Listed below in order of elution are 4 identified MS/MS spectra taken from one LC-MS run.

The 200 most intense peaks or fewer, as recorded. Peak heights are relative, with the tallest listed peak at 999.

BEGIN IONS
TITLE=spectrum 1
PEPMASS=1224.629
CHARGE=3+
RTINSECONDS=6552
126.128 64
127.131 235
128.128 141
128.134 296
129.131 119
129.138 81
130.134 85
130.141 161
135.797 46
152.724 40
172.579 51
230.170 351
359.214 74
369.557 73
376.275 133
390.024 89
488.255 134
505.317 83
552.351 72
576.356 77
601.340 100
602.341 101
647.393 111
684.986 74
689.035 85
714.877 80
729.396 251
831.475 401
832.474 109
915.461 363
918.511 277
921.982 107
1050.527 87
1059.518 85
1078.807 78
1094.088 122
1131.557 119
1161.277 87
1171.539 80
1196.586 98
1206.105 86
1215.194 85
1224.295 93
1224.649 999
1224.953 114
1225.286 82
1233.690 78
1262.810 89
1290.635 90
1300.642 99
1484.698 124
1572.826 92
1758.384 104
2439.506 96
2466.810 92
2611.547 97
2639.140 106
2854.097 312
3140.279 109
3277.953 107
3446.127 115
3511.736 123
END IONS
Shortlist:
#1 (+229.16)-EELQAN(+0.98)GSAPAADK(+229.16)EEPAAAGSGAASPSAAEK(+229.16) selected as M+1, probability 90%
Modifications: a TMT 6/10/11-plex tag on the N-terminus, deamidation on N6, a TMT 6/10/11-plex tag on K14 and a TMT 6/10/11-plex tag on K32
Stretches of unproven order: A5-N6, G7-S8, A9-D13, K14-E16, P17-A25, P27-S28
Fragment ions: y1 at 376.275, y2 at 505.317, y3 at 576.356, y4 at 647.393, y6 at 831.475, y7 at 918.511, y19^2 at 1094.088, b1 at 359.214, b2 at 488.255, b3 at 601.340, b4 at 729.396, b6 at 915.461, b8 at 1059.518, b13 at 1484.698, b16^2 at 1050.527, prec^3 at 1224.295, whole tag at 230.170, reporter ion at 126.128, reporter ion at 127.131, reporter ion at 128.128, reporter ion at 128.134, reporter ion at 129.131, reporter ion at 129.138, reporter ion at 130.134, reporter ion at 130.141, b3+i at 602.341, y6+i at 832.474

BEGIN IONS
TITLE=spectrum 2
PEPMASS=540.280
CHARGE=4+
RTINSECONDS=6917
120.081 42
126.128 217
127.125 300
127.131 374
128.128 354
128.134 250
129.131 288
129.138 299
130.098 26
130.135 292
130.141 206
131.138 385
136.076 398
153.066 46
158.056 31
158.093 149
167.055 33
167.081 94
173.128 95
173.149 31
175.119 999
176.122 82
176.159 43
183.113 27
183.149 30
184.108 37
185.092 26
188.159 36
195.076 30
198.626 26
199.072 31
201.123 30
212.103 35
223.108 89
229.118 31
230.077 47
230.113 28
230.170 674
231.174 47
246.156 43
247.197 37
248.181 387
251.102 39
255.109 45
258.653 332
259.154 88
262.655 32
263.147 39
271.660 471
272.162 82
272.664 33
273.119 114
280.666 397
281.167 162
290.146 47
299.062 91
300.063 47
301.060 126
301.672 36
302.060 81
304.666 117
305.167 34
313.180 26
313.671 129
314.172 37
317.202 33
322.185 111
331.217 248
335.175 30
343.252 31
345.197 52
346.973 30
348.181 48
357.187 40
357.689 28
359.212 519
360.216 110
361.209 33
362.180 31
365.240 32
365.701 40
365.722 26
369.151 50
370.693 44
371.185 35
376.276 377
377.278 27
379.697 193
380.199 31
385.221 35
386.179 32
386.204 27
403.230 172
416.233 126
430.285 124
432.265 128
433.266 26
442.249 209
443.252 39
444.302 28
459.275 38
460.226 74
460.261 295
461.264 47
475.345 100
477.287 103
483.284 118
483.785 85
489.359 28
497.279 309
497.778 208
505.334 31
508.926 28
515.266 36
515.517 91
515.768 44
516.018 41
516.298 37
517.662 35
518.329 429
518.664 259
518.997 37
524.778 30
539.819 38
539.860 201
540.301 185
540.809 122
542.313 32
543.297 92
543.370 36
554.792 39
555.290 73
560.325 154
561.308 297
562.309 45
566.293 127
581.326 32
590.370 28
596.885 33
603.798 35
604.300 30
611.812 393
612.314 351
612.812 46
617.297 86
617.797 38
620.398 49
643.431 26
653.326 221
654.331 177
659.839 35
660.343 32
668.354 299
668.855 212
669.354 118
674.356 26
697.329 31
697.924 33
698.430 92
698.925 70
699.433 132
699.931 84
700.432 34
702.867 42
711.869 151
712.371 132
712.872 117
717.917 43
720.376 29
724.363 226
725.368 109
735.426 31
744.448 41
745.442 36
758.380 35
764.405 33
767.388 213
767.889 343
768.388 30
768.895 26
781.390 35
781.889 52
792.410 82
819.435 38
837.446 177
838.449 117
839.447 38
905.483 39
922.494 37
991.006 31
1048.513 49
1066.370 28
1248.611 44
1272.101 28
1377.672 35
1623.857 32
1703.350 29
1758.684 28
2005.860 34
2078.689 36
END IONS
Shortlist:
#1 (+229.16)-ETM(+15.99)QSLNDRLASYLDR selected as M+1, probability 90%
Modifications: a TMT 6/10/11-plex tag on the N-terminus and oxidation on M3
Stretches of unproven order: M3-Q4
Fragment ions: y1 at 175.119, y2 at 290.146, y3 at 403.230, y4 at 566.293, y5 at 653.326, y6 at 724.363, y7 at 837.446, y8^2 at 497.279, y9^2 at 554.792, y10^2 at 611.812, y11^2 at 668.354, y12^2 at 711.869, b1 at 359.212, b2 at 460.261, y1-NH3 at 158.093, y2-NH3 at 273.119, y3-H2O at 385.221, y3-NH3 at 386.204, y7-H2O at 819.435, y11-NH3^2 at 659.839, y12-H2O^2 at 702.867, y13-NH3^2 at 767.388, b2-H2O at 442.249, b3-CH4SO at 543.297, a1 at 331.217, a2 at 432.265, int. SL-CO at 173.128, int. SL-H2O at 183.113, int. SL at 201.123, int. SY-CO at 223.108, int. LD at 229.118, int. ND at 230.077, int. SY at 251.102, int. LAS at 272.162, int. NDR at 386.179, imm Y at 136.076, whole tag at 230.170, reporter ion at 126.128, reporter ion at 127.125, reporter ion at 127.131, reporter ion at 128.128, reporter ion at 128.134, reporter ion at 129.131, reporter ion at 129.138, reporter ion at 130.135, reporter ion at 130.141, reporter ion at 131.138, y1+i at 176.122, whole tag+i at 231.174, b1+i at 360.216, a2+i at 433.266, b2-H2O+i at 443.252, b2+i at 461.264, y8^2+i at 497.778, y9^2+i at 555.290, y10^2+i at 612.314, y10^2+2i at 612.812, y5+i at 654.331, y11-NH3^2+i at 660.343, y11^2+i at 668.855, y11^2+2i at 669.354, y12^2+i at 712.371, y12^2+2i at 712.872, y6+i at 725.368, y13-NH3^2+i at 767.889, y13-NH3^2+2i at 768.388, y13-NH3^2+3i at 768.895, y7+i at 838.449, y7+2i at 839.447

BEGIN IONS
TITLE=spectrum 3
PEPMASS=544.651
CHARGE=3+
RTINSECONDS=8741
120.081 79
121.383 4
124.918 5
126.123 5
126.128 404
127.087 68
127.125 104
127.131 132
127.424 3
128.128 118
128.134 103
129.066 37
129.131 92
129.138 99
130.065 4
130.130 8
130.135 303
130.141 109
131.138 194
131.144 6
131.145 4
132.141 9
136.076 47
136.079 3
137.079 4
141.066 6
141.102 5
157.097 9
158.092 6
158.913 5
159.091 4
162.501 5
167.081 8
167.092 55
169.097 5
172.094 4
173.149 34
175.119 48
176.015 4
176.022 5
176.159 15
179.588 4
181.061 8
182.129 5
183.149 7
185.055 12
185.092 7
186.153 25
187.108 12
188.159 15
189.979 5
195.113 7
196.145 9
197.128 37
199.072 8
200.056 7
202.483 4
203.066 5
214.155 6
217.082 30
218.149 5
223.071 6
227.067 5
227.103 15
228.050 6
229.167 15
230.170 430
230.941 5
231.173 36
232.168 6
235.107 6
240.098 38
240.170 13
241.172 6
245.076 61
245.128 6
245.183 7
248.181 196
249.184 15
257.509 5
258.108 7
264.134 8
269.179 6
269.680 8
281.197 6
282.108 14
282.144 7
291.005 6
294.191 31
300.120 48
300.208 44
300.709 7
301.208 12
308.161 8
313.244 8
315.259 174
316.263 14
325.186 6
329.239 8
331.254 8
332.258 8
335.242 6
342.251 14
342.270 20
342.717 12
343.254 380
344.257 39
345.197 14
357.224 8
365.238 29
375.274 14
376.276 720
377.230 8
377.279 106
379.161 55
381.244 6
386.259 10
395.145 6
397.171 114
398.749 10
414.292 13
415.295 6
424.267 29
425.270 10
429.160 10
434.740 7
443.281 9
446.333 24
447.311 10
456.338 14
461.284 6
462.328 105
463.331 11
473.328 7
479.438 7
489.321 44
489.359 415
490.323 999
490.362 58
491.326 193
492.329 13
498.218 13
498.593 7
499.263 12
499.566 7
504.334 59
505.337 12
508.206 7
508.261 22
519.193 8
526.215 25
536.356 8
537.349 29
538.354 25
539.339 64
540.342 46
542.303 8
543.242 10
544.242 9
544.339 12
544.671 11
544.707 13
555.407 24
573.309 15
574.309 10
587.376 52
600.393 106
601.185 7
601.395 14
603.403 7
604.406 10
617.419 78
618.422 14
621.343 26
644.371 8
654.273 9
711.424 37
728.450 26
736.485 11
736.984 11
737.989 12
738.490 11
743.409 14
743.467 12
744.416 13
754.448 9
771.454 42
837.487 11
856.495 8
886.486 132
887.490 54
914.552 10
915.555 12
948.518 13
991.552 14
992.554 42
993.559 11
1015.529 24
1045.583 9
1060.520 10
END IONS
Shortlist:
#1 (+229.16)-IFPPSDEQLK(+229.16), probability 99%
Modifications: a TMT 6/10/11-plex tag on the N-terminus and a TMT 6/10/11-plex tag on K10
Stretches of unproven order: none
Fragment ions: y1 at 376.276, y2 at 489.359, y2^2 at 245.183, y3 at 617.419, y6 at 948.518, b1 at 343.254, b2 at 490.323, b3 at 587.376, b5 at 771.454, b6 at 886.486, b7 at 1015.529, y3-NH3 at 600.393, y4-H2O at 728.450, a1 at 315.259, a2 at 462.328, a5 at 743.467, int. PS-CO at 157.097, int. PS-H2O at 167.081, int. SD-H2O at 185.055, int. PS at 185.092, int. PP at 195.113, int. SD at 203.066, int. DE-CO at 217.082, int. DE-H2O at 227.067, int. EQ-H2O at 240.098, int. DE at 245.076, int. FP at 245.128, int. EQ at 258.108, int. PPS-H2O at 264.134, int. PSD-H2O at 282.108, int. PPS at 282.144, int. PSD at 300.120, int. PPSD at 397.171, int. PSDE at 429.160, int. PPSDE at 526.215, int. PPSDEQ at 654.273, imm F at 120.081, whole tag at 230.170, reporter ion at 126.123, reporter ion at 126.128, reporter ion at 127.125, reporter ion at 127.131, reporter ion at 128.128, reporter ion at 128.134, reporter ion at 129.131, reporter ion at 129.138, reporter ion at 130.130, reporter ion at 130.135, reporter ion at 130.141, reporter ion at 131.138, reporter ion at 131.144, reporter ion at 131.145, reporter ion+i at 132.141, whole tag+i at 231.173, a1+i at 316.263, b1+i at 344.257, y1+i at 377.279, a2+i at 463.331, y2+i at 490.362, b2+i at 491.326, b2+2i at 492.329, y3-NH3+i at 601.395, y3+i at 618.422, b6+i at 887.490

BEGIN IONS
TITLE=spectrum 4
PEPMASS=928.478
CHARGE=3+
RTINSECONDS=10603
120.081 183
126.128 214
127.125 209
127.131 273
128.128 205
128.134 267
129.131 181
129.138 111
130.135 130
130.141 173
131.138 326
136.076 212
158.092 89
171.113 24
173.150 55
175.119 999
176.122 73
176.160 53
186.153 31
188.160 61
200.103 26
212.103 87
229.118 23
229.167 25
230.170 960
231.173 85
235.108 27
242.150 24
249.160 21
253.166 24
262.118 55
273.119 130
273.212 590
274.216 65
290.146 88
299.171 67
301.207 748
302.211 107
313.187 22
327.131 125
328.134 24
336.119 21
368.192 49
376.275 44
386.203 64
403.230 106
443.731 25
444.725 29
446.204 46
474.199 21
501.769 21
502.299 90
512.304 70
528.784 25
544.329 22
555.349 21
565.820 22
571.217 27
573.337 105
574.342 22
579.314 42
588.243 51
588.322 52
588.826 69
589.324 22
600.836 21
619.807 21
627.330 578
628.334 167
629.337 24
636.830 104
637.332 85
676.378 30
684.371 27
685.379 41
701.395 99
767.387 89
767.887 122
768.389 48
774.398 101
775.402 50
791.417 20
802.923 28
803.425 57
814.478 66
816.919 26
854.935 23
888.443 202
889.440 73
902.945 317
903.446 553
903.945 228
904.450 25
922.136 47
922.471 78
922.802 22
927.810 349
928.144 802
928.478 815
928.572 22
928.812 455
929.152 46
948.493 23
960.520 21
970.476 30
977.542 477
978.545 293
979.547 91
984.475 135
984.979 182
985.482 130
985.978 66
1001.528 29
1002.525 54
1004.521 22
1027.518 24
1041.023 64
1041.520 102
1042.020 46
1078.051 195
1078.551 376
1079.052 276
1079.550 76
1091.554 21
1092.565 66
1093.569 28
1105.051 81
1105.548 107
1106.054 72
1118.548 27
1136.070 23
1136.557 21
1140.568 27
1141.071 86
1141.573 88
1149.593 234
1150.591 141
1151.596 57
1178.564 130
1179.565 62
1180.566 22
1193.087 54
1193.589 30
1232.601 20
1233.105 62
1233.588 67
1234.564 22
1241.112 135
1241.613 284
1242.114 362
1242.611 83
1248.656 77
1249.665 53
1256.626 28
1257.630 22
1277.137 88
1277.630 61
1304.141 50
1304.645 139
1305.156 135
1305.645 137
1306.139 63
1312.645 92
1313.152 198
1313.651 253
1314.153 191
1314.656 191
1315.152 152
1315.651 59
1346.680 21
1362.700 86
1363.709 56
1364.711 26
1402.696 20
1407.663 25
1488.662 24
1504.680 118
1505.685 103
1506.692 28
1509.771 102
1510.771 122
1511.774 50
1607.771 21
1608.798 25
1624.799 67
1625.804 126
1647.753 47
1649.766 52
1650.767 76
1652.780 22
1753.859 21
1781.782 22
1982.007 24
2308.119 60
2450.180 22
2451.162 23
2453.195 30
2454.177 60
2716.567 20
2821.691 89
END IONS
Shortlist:
#1 (+229.16)-APNDFNLRDFNVGDYIQAVLDR selected as M+2, probability 99%
Modifications: a TMT 6/10/11-plex tag on the N-terminus
Stretches of unproven order: P2-N3
Fragment ions: y1 at 175.119, y2 at 290.146, y3 at 403.230, y4 at 502.299, y5 at 573.337, y6 at 701.395, y7 at 814.478, y8 at 977.542, y9 at 1092.565, y10 at 1149.593, y11 at 1248.656, y12 at 1362.700, y13 at 1509.771, y14 at 1624.799, y17^2 at 1004.521, y18^2 at 1078.051, y21^2 at 1241.112, b1 at 301.207, b3 at 512.304, b4 at 627.330, b5 at 774.398, b6 at 888.443, b7 at 1001.528, b8^2 at 579.314, b9^2 at 636.830, b11^2 at 767.387, b12^2 at 816.919, b14^2 at 902.945, b15^2 at 984.475, b16^2 at 1041.023, b17^2 at 1105.051, b18^2 at 1140.568, y1-NH3 at 158.092, y2-NH3 at 273.119, y3-NH3 at 386.203, y6-NH3 at 684.371, y8-NH3 at 960.520, y14-NH3 at 1607.771, y21-NH3^2 at 1232.601, b10-NH3 at 1402.696, a1 at 273.212, prec-NH3^3 at 922.136, prec^3 at 927.810, int. AV at 171.113, int. QA at 200.103, int. PN at 212.103, int. LD at 229.118, int. IQ at 242.150, int. FN at 262.118, int. QAV at 299.171, int. IQA at 313.187, int. PND at 327.131, int. GDY at 336.119, int. PNDF at 474.199, int. PNDFN at 588.243, imm F at 120.081, imm Y at 136.076, whole tag at 230.170, reporter ion at 126.128, reporter ion at 127.125, reporter ion at 127.131, reporter ion at 128.128, reporter ion at 128.134, reporter ion at 129.131, reporter ion at 129.138, reporter ion at 130.135, reporter ion at 130.141, reporter ion at 131.138, y1+i at 176.122, whole tag+i at 231.173, a1+i at 274.216, b1+i at 302.211, int. PND+i at 328.134, y5+i at 574.342, b4+i at 628.334, b4+2i at 629.337, b9^2+i at 637.332, y6-NH3+i at 685.379, b11^2+i at 767.887, b11^2+2i at 768.389, b5+i at 775.402, b6+i at 889.440, b14^2+i at 903.446, b14^2+2i at 903.945, b14^2+3i at 904.450, prec-NH3^3+i at 922.471, prec-NH3^3+2i at 922.802, prec^3+i at 928.144, prec^3+2i at 928.478, prec^3+3i at 928.812, y8+i at 978.545, y8+2i at 979.547, b15^2+i at 984.979, b15^2+2i at 985.482, b15^2+3i at 985.978, b7+i at 1002.525, b16^2+i at 1041.520, b16^2+2i at 1042.020, y18^2+i at 1078.551, y18^2+2i at 1079.052, y18^2+3i at 1079.550, y9+i at 1093.569, b17^2+i at 1105.548, b17^2+2i at 1106.054, b18^2+i at 1141.071, b18^2+2i at 1141.573, y10+i at 1150.591, y10+2i at 1151.596, y21-NH3^2+i at 1233.105, y21^2+i at 1241.613, y21^2+2i at 1242.114, y21^2+3i at 1242.611, y11+i at 1249.665, y12+i at 1363.709, y12+2i at 1364.711, y13+i at 1510.771, y13+2i at 1511.774, y14+i at 1625.804

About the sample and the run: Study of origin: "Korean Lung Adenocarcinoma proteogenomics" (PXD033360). Organism: Homo sapiens. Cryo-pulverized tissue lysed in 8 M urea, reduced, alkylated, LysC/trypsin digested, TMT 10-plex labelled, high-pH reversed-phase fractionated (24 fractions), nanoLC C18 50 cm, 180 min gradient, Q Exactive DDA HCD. The sample: material: lung tissue; clinical group: never-smoker lung adenocarcinoma without EGFR or ALK alteration; extract: tryptic peptides, high-pH reversed-phase fraction, global proteome; fraction: 5. Digestion of the proteins employed trypsin. MS instrument: Q Exactive | fragmentation: HCD.